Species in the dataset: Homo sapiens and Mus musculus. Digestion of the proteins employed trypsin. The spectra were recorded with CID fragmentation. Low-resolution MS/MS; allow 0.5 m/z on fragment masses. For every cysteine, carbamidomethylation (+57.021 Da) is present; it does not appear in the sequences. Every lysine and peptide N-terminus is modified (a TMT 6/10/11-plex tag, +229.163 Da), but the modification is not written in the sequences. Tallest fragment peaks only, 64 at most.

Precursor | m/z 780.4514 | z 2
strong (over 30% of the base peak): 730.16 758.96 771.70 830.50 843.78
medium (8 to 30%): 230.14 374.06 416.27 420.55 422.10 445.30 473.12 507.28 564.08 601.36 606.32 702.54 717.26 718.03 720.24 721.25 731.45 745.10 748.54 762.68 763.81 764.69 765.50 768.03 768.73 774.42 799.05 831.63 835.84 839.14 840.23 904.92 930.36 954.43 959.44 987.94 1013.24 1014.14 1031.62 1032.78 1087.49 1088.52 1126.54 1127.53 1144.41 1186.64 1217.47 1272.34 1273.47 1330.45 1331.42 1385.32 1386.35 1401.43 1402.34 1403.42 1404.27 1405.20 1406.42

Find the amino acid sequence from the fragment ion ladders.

Precursor m/z = 780.4514, charge = 2+, neutral mass = 1558.888 Da.

y-ion series, C-terminus onward, starting at 19.018 (water plus a proton):
y? 416.27: +397.25 = an unread stretch
y? 717.26: +300.99 = a gap that fits D + W (order open)
y? 830.50: +113.24 = L/I
y? 959.44: +128.94 = E
y? 1087.49: +128.05 = Q
y? 1186.64: +99.15 = V
y? 1273.47: +86.83 = S
Remainder from the last y ion to MH+: 286.43 = G with the terminal +229.16

Starting from a proton (1.007), the b series reads from the N-terminus:
b2 374.06: +373.05 = a gap that fits G + S, after taking off the terminal +229.16 (order open)
b3 473.12: +99.06 = V
b4 601.36: +128.24 = Q
b5 730.16: +128.80 = E
b7 930.36: +200.20 = a gap that fits A + E, or L/I + S, or T + V (order open)
b8 1031.62: +101.26 = T
b9 1144.41: +112.79 = L/I
Difference between MH+ less water and the last b ion: 397.47 = an unread stretch

Across the two ladders, b 930.36 to the complement of y 717.26: 86.72 = S

From these steps alone: GSVQELSTL<397.25>. Mass does not tell L from I, so L stands for either.

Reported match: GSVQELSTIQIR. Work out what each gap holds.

- QIR: calculated 397.244, observed 397.25
Whole peptide: calculated 1558.888 Da, measured 1558.888.

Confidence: very strong, 99%
Peak assignments: 771.70 -> precursor-H2O++, 730.16 -> b5+, 830.50 -> y7+, 1087.49 -> y9+, 959.44 -> y8+, 717.26 -> y6+, 1273.47 -> y11+, 1031.62 -> b8+, 1144.41 -> b9+, 601.36 -> b4+, 374.06 -> b2+, 930.36 -> b7+, 473.12 -> b3+, 831.63 -> y7+ 13C, 1186.64 -> y10+, 1126.54 -> b9-H2O+, 1088.52 -> y9+ 13C, 445.30 -> a3+, 1032.78 -> b8+ 13C, 416.27 -> y3+